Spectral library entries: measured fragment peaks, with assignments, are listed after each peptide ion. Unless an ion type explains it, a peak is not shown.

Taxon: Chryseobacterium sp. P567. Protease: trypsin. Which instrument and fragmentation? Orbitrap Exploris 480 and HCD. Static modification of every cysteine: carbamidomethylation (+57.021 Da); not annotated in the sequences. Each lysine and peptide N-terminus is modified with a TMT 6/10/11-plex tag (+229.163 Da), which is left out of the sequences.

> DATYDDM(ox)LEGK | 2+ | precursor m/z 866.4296
[
230.1700 = 117 (whole tag),
317.2019 = 17 (a1),
345.1971 = 94 (b1),
376.2756 = 30 (y1),
388.2395 = 24 (a2),
416.2341 = 48 (b2),
433.2968 = 110 (y2),
489.2856 = 15 (a3),
517.2809 = 55 (b3),
562.3394 = 47 (y3),
652.3495 = 25 (a4),
675.4240 = 32 (y4),
680.3453 = 25 (b4),
758.4597 = 84 (y5-CH4SO),
767.3778 = 10 (a5),
795.3709 = 103 (b5),
822.4570 = 17 (y5),
834.4283 = 999 (precursor-CH4SO(2+)),
857.4203 = 32 (precursor-H2O(2+)),
873.4858 = 66 (y6-CH4SO),
882.4028 = 28 (a6),
910.3977 = 131 (b6),
937.4852 = 13 (y6),
988.5135 = 33 (y7-CH4SO),
993.4351 = 29 (b7-CH4SO),
1052.5072 = 18 (y7),
1057.4314 = 10 (b7),
1106.5166 = 24 (b8-CH4SO),
1151.5770 = 30 (y8-CH4SO),
1235.5619 = 41 (b9-CH4SO),
1252.6257 = 22 (y9-CH4SO),
1292.5806 = 11 (b10-CH4SO),
1323.6624 = 37 (y10-CH4SO)
]
How sure: 99%

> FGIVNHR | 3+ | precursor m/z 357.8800
[
110.0711 = 174 (immonium H),
112.0867 = 34 (immonium R-NH3),
120.0807 = 56 (immonium F),
156.5924 = 62 (y2(2+)),
157.1081 = 21 (y1-H2O),
158.0924 = 62 (y1-NH3),
175.1187 = 405 (y1),
205.1007 = 30 (y3-NH3(2+)),
213.6141 = 34 (y3(2+)),
230.1701 = 242 (whole tag),
252.1091 = 76 (int. NH),
254.6350 = 41 (y4-NH3(2+)),
263.1482 = 29 (y4(2+)),
295.1511 = 45 (y2-NH3),
312.1778 = 150 (y2),
349.2456 = 50 (a1),
377.2386 = 207 (b1),
406.2653 = 78 (a2),
409.1942 = 165 (y3-NH3),
426.2209 = 480 (y3),
434.2599 = 999 (b2),
508.2625 = 91 (y4-NH3),
519.3489 = 328 (a3),
525.2889 = 242 (y4),
547.3439 = 463 (b3),
646.4122 = 33 (b4)
]
How sure: 99%

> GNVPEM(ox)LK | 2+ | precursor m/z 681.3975
[
230.1700 = 133 (whole tag),
287.1916 = 22 (b1),
373.2395 = 25 (a2),
376.2756 = 78 (y1),
401.2346 = 100 (b2),
472.3078 = 139 (a3),
489.3590 = 32 (y2),
500.3029 = 140 (b3),
572.3963 = 40 (y3-CH4SO),
649.3979 = 999 (precursor-CH4SO(2+)),
672.3916 = 18 (precursor-H2O(2+)),
698.4033 = 17 (a5),
701.4361 = 11 (y4-CH4SO),
726.3979 = 25 (b5),
798.4908 = 188 (y5-CH4SO),
809.4336 = 16 (b6-CH4SO),
862.4908 = 53 (y5),
897.5611 = 16 (y6-CH4SO),
922.5189 = 10 (b7-CH4SO)
]
How sure: 99%